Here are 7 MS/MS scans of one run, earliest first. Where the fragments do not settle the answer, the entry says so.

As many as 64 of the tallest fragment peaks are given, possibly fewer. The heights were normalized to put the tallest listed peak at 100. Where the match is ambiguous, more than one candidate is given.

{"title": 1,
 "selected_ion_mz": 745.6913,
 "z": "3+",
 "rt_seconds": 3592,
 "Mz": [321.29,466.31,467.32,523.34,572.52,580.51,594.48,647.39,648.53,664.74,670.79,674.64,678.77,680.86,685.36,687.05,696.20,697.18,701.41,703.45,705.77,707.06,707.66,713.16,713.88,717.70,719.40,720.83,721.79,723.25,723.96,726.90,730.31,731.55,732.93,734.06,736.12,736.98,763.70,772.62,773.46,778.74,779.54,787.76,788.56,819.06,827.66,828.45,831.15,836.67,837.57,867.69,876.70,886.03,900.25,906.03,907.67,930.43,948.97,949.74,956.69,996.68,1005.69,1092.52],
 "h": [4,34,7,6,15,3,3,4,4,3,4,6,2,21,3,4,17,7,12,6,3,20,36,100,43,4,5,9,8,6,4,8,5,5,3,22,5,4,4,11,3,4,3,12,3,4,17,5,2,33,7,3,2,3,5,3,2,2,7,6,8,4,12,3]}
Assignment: KPLSVS[+79.9663]PSTDGLRSPS[+79.9663]PPPR
Assignment confidence: 0.55
Not ruled out: KPLS[+79.9663]VSPSTDGLRSPS[+79.9663]PPPR (0.35)
Interpreted peaks for the leading candidate: y4 (466.31); y4 iso1 (467.32); y10-H3PO4++ (523.34); y10++ (572.52); b6-H3PO4 (594.48); prec-H3PO4+++ (713.16); y7-H3PO4 (719.40); y6 (730.31); y14++ (772.62); b16-H3PO4++ (836.67); y17++ (948.97); y18++ (1005.69); b10 (1092.52)

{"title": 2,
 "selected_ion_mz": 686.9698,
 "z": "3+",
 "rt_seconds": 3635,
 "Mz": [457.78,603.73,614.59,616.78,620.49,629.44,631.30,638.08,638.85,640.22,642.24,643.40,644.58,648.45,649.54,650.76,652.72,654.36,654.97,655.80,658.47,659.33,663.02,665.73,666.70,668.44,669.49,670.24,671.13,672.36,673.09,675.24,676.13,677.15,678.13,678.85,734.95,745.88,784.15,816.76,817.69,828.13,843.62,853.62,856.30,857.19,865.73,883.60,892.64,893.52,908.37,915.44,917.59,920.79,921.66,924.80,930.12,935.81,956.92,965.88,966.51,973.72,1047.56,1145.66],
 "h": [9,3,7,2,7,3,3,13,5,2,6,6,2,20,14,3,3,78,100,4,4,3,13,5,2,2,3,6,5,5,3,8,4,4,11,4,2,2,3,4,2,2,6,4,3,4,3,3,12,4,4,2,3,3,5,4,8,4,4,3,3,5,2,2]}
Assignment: LSEYKS[+79.9663]ELDYMSKEEK
Assignment confidence: 0.85
Not ruled out: LSEYKSELDYMS[+79.9663]KEEK (0.10)
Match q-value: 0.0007 | Protein match: Titin (Ttn, A2ASS6) | Protein positions: 34004-34019 | Residues the ladder does not order: L1-S2, E3-D9, Y10-E14, E15-K16
Interpreted peaks for the leading candidate: y7++ (457.78); prec-H3PO4+++ (654.36); b14-H3PO4++ (843.62); b14++ (892.64); y14++ (930.12); b9-H3PO4 (1047.56)

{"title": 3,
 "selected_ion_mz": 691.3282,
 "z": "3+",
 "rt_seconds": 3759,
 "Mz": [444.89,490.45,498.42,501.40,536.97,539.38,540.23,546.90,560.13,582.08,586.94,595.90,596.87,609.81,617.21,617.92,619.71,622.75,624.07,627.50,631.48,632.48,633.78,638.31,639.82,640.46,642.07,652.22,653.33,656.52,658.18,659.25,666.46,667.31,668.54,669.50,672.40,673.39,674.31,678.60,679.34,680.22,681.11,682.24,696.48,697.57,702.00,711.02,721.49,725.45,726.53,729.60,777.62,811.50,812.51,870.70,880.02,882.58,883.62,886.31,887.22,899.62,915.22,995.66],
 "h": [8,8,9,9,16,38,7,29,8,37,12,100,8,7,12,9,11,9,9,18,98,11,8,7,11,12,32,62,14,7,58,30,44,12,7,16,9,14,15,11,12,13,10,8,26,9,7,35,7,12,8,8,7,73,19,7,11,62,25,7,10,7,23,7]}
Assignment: RC[+57.0215]S[+79.9663]PAPAQELADPNLAGPK
Assignment confidence: 0.90
Not ruled out: none
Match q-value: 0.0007 | Protein match: Unconventional myosin-XVIIIa (Myo18a, A0A4Y5WWJ7) | Protein positions: 233-251 | Residues the ladder does not order: R1-A5, P6-E9, P13-A16, P18-K19
Interpreted peaks: b9-H3PO4++ (490.45); y10++ (498.42); b9++ (539.38); b10-H3PO4++ (546.90); b10++ (595.90); b11++ (631.48); b12-H3PO4++ (639.82); b5 (652.22); b5 iso1 (653.33); y7 (696.48); y7 iso1 (697.57); y14-H2O++ (702.00); y14++ (711.02); y8 (811.50); y8 iso1 (812.51); y9 (882.58); y9 iso1 (883.62); b16++ (886.31); b17++ (915.22); y10 (995.66)

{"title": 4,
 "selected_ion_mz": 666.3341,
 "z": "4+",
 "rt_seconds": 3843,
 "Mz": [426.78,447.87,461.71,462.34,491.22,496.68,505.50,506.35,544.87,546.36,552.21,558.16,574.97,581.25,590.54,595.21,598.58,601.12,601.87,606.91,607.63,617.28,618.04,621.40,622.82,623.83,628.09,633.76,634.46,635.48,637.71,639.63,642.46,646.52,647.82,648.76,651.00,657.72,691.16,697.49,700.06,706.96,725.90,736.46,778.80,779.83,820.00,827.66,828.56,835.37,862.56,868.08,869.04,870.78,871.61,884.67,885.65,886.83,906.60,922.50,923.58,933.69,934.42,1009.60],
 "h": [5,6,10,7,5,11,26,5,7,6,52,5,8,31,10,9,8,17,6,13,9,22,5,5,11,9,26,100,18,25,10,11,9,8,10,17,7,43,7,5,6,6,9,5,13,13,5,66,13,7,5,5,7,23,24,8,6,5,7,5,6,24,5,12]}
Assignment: AADRLPNLASPSAEGPPRPS[+79.9663]PGTAPR
Assignment confidence: 0.75
Not ruled out: AADRLPNLASPSAEGPPRPSPGT[+79.9663]APR (0.10)
Protein match: Target of Myb1 membrane trafficking protein (Tom1, O88746) | Protein positions: 453-478
Interpreted peaks for the leading candidate: b9++ (461.71); b10++ (505.50); y16+++ (552.21); y17+++ or y6-NH3 (581.25); y11++ (606.91); b19+++ (633.76); y12++ (635.48); y13-H3PO4++ (651.00); b14++ (697.49); y13++ (700.06); b15++ (725.90); y15++ or y16-H3PO4++ (778.80); y16++ (827.66); y17++ (870.78); y18++ (906.60); b9 (922.50); b10 (1009.60)

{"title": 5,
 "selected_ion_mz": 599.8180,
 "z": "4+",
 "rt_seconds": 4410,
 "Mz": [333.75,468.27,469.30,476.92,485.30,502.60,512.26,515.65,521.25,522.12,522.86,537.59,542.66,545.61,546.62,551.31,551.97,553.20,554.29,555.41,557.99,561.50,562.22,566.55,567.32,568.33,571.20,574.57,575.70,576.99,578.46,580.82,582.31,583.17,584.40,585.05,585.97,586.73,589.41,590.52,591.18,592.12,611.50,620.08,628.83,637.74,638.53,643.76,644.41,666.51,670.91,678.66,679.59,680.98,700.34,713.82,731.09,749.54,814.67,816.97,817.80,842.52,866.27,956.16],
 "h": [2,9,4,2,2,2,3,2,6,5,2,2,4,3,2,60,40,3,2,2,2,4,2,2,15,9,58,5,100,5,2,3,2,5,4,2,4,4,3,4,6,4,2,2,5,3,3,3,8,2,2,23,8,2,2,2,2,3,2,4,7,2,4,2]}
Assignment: SSILQHERPPPLPPT[+79.9663]PTPVPR
Assignment confidence: 0.70
Not ruled out: SSILQHERPPPLPPTPT[+79.9663]PVPR (0.15); other (0.15)
Interpreted peaks for the leading candidate: y4 (468.27); y4 iso1 (469.30); y5-H2O (551.31); prec-H3PO4++++ (575.70); b12++ (678.66); y7-H3PO4 (749.54)

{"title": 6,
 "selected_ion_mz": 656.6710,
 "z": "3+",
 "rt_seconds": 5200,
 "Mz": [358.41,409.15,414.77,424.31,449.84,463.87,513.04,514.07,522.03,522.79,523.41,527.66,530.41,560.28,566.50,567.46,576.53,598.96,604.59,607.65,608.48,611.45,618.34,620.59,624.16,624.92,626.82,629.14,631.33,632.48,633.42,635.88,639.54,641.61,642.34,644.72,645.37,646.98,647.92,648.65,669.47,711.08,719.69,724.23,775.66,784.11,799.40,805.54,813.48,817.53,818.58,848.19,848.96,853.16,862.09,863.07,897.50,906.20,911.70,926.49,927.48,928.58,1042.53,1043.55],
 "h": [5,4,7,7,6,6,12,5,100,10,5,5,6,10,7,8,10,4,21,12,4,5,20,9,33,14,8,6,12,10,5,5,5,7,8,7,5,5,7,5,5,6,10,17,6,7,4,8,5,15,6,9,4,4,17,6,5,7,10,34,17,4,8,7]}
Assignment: RTPS[+79.9663]PPPLPQWTQGVAR
Assignment confidence: 0.65
Not ruled out: RT[+79.9663]PSPPPLPQWTQGVAR (0.25)
Protein match: Proline rich basic protein 1 (Prob1, A0A087WR45) | Protein positions: 448-464
Interpreted peaks for the leading candidate: b8-H3PO4++ (414.77); b4-H3PO4 (424.31); y9++ or b4 (522.03); y5 (530.41); b10-H2O++ (567.46); b10++ (576.53); b11-H3PO4++ (620.59); prec-H3PO4+++ (624.16); y11++ (626.82); y6 (631.33); b11++ (669.47); b12++ (719.69); y13++ (724.23); y7 (817.53); y7 iso1 (818.58); b15++ (862.09); b8 (926.49); b8 iso1 (927.48); y9 (1042.53)

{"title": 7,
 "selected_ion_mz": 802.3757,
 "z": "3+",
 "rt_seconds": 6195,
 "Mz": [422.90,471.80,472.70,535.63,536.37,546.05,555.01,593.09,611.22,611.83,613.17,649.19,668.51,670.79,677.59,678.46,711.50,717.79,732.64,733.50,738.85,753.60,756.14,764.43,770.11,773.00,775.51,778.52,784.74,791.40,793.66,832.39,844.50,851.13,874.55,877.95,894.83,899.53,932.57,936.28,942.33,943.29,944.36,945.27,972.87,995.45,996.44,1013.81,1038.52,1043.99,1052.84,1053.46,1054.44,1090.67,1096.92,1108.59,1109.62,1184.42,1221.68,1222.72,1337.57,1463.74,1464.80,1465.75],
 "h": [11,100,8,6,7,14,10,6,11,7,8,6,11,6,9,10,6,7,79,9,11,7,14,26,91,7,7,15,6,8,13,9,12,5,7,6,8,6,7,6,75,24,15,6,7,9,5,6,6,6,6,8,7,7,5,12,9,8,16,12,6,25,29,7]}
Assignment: [-17.0265]-QGAIYHGLATLLNQPS[+79.9663]PM[+15.9949]MQR
Assignment confidence: 0.50
Not ruled out: [-17.0265]-QGAIYHGLATLLNQPS[+79.9663]PMM[+15.9949]QR (0.50)
Protein match: Afadin (Afdn, Q9QZQ1) | Protein positions: 1092-1112
Interpreted peaks for the leading candidate: y7-H3PO4++ (422.90); y7++ (471.80); b11-H2O++ (546.05); b11++ (555.01); b12++ (611.22); y10++ (649.19); b13++ (668.51); y5 (678.46); b14++ (732.64); y12++ (756.14); prec-H3PO4+++ (770.11); y7-H3PO4 (844.50); y7 (942.33); y7 iso1 (943.29); b10 (995.45); b10 iso1 (996.44); y8-NH3 (1053.46); b11 (1108.59); b11 iso1 (1109.62); y9 (1184.42); b12 (1221.68); b12 iso1 (1222.72); b14 (1463.74)

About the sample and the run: organism=Mus musculus. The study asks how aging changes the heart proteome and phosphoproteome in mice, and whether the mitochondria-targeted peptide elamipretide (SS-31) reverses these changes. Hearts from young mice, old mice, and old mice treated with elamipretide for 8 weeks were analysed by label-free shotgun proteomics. The enzyme used for digestion was trypsin. Fragmentation used: CID. Fragment m/z values are accurate only to about 0.5.